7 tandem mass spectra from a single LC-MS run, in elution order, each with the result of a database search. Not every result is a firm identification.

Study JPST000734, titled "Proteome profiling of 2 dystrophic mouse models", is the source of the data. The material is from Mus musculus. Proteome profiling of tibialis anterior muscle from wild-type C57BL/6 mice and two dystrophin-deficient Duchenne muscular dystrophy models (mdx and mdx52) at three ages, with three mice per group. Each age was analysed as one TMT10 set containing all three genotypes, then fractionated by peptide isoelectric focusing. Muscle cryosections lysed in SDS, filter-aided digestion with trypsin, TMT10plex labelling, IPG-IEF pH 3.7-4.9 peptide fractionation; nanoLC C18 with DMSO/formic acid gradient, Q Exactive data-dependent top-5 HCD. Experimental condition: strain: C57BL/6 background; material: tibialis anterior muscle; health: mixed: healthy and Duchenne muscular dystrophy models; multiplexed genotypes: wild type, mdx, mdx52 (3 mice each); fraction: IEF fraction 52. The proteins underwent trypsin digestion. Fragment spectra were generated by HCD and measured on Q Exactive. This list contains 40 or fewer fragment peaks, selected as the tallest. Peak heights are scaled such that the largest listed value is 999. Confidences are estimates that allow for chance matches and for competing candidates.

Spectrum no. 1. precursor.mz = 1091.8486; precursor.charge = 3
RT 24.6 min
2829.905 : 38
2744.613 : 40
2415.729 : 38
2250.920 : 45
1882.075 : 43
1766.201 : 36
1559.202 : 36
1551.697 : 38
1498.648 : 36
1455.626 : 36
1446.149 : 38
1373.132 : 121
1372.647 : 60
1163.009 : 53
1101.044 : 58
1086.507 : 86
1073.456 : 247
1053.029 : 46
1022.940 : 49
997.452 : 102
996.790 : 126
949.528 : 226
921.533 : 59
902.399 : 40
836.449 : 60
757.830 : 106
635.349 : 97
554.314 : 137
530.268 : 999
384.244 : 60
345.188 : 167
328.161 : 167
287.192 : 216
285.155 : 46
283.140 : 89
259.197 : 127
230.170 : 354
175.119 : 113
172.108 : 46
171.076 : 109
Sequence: [+229.1629]-GPP[+15.9949]GPQGLP[+15.9949]GQPGTAGEP[+15.9949]GRDGNP[+15.9949]GSDGQP[+15.9949]GR (0.20); alternatively [+229.1629]-GPP[+15.9949]GPQGLPGQP[+15.9949]GTAGEP[+15.9949]GRDGNP[+15.9949]GSDGQP[+15.9949]GR (0.20)
What each peak is under the best match: 171.076 P[+15.9949]G internal, 175.119 y1, 230.170 tag ion, 259.197 a1, 283.140 GPQ internal, 287.192 b1, 328.161 y3-NH3, 345.188 y3, 384.244 b2, 530.268 y5, 554.314 b4, 757.830 y15^2, 836.449 b7, 902.399 y9, 921.533 a8, 949.528 b8, 1073.456 y11, 1101.044 b21^2, 1163.009 y24^2, 1372.647 b27^2

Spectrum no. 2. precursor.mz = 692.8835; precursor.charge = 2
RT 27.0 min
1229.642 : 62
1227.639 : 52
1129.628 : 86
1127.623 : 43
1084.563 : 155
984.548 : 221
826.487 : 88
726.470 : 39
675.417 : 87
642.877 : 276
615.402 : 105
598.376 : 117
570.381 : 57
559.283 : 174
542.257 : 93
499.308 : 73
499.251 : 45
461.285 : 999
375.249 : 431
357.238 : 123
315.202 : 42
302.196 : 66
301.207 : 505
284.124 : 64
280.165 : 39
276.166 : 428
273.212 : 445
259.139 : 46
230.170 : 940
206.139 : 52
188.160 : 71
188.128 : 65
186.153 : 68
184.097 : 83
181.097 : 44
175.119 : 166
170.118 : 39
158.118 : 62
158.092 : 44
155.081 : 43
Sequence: [+229.1629]-APTVK[+100.0160]PGETR (0.90)
Modified residues: a TMT 6/10/11-plex tag on the N-terminus and succinylation on K5
Monoisotopic mass: 1383.7561 Da
Precursor error: -2.6 ppm
Intensity explained: 51%
From protein: Titin (Ttn, A2ASS6)
Position in protein: 862-871
What each peak is: 158.092 y1-NH3, 175.119 y1, 230.170 tag ion, 259.139 y2-NH3, 273.212 a1, 276.166 y2, 284.124 PGE internal, 301.207 b1, 499.308 b3, 542.257 y5-NH3, 559.283 y5, 570.381 a4, 598.376 b4, 826.487 b5, 1084.563 y9

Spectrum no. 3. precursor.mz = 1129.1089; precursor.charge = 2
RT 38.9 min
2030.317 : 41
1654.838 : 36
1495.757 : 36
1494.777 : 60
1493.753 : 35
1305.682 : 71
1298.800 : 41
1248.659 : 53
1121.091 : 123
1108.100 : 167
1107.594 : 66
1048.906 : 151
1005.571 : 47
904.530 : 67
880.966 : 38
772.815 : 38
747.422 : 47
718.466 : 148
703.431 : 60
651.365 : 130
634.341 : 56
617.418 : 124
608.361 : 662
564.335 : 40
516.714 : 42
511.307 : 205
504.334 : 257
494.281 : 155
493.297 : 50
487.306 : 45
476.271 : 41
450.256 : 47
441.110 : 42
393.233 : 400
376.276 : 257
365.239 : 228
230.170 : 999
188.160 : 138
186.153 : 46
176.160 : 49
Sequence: [+229.1629]-YTRISTGGGETGETLQK[+229.1629] at M+1 (0.90)
Modified residues: a TMT 6/10/11-plex tag on the N-terminus and a TMT 6/10/11-plex tag on K17
Monoisotopic mass: 2255.2163 Da
Intensity explained: 55%
From protein: Periostin (Postn, Q62009)
Position in protein: 764-780
What each peak is: 230.170 tag ion, 365.239 a1, 376.276 y1, 393.233 b1, 476.271 b2-H2O, 487.306 y2-NH3, 494.281 b2, 504.334 y2, 617.418 y3, 718.466 y4, 904.530 y6, 1005.571 y7, 1248.659 y10, 1305.682 y11, 1493.753 y13

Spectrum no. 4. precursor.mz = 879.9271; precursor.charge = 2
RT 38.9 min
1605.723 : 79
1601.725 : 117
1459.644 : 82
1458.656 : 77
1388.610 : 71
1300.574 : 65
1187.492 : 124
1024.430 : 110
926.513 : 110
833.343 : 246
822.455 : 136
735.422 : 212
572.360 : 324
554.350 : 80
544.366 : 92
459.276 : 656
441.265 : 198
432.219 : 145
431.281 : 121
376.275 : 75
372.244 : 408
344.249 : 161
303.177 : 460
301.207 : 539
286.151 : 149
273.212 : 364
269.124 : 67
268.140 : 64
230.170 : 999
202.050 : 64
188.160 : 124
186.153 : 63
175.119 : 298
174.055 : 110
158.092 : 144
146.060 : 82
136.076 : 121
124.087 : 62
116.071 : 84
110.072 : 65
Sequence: [+229.1629]-AASIYSSW[+31.9898]AEEQR (0.85)
Modified residues: a TMT 6/10/11-plex tag on the N-terminus and dioxidation on W8
Monoisotopic mass: 1757.8423 Da
Precursor error: -1.5 ppm
Intensity explained: 83%
From protein: Golgi-specific brefeldin A-resistance guanine nucleotide exchange factor 1 (Gbf1, Q6DFZ1)
Position in protein: 1511-1523
What each peak is: 136.076 Y immonium, 158.092 y1-NH3, 175.119 y1, 230.170 tag ion, 273.212 a1, 286.151 y2-NH3, 301.207 b1, 303.177 y2, 344.249 a2, 372.244 b2, 431.281 a3, 432.219 y3, 441.265 b3-H2O, 459.276 b3, 544.366 a4, 554.350 b4-H2O, 572.360 b4, 735.422 b5, 822.455 b6, 833.343 y6-NH3, 1024.430 y8, 1187.492 y9, 1300.574 y10, 1458.656 y12

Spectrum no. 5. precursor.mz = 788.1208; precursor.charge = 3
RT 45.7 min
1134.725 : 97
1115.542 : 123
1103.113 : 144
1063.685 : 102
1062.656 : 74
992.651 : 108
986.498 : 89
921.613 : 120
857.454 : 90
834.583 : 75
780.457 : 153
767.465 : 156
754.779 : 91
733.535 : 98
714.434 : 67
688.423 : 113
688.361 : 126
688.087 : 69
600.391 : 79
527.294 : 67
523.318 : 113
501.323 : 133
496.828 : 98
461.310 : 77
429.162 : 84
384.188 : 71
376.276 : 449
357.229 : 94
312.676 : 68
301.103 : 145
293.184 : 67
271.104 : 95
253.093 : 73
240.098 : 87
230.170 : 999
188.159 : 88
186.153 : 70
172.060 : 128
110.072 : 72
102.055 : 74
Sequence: [+229.1629]-AEQAK[+100.0160]EEIAAASTK[+229.1629]K[+229.1629] (0.90)
Modified residues: a TMT 6/10/11-plex tag on the N-terminus, succinylation on K5, a TMT 6/10/11-plex tag on K14 and a TMT 6/10/11-plex tag on K15
Monoisotopic mass: 2361.3360 Da
Precursor error: +1.9 ppm
Intensity explained: 51%
From protein: Triadin (Trdn, E9Q9K5)
Position in protein: 420-434
What each peak is: 102.055 E immonium, 230.170 tag ion, 376.276 y1, 461.310 y4^2, 496.828 y5^2, 733.535 y2, 834.583 y3, 857.454 b5, 921.613 y4, 986.498 b6, 992.651 y5, 1063.685 y6, 1115.542 b7, 1134.725 y7

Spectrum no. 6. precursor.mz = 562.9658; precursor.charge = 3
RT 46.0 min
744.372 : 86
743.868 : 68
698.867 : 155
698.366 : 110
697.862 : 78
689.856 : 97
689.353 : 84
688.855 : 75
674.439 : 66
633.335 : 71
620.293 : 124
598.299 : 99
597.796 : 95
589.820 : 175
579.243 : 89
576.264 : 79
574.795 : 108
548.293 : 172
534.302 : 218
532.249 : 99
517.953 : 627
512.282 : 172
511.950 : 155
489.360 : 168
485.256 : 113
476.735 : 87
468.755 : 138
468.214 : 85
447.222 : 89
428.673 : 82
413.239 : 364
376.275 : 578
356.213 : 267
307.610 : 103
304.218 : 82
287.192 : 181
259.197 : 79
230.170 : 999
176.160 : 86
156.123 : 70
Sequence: [+229.1629]-TC[+57.0215]EIEIGQLK[+229.1629] and a calcium ion in place of two protons (+37.947 Da), position not fixed by the fragments (0.35)
What each peak is: 230.170 tag ion, 376.275 y1, 468.755 y6-H2O^2, 489.360 y2, 534.302 y7^2, 589.820 y8-H2O^2, 620.293 b3, 674.439 y4

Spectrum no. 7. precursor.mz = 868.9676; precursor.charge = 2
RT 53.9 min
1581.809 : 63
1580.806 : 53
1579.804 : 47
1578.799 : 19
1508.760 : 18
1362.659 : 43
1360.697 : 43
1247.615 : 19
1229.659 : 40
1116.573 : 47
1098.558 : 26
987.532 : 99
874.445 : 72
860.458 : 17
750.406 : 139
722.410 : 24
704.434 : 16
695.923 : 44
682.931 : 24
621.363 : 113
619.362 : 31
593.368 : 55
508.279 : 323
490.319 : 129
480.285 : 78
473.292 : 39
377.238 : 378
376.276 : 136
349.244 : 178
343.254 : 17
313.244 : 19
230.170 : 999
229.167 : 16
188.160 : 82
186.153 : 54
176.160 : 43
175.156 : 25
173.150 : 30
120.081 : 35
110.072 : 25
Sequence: [+229.1629]-FMIELD[-18.0106]GTENK[+229.1629] (0.80); alternatively [+229.1629]-FMIELDGT[-18.0106]ENK[+229.1629] (0.05)
From protein: Beta-enolase (Eno3, P21550)
Position in protein: 93-103
What each peak is under the best match: 120.081 F immonium, 230.170 tag ion, 349.244 a1, 376.276 y1, 377.238 b1, 473.292 y2-NH3, 480.285 a2, 490.319 y2, 508.279 b2, 593.368 a3, 619.362 y3, 621.363 b3, 722.410 a4, 750.406 b4, 860.458 precursor-NH3^2, 874.445 y6, 987.532 y7, 1098.558 y8-H2O, 1116.573 y8, 1229.659 y9, 1247.615 b9, 1360.697 y10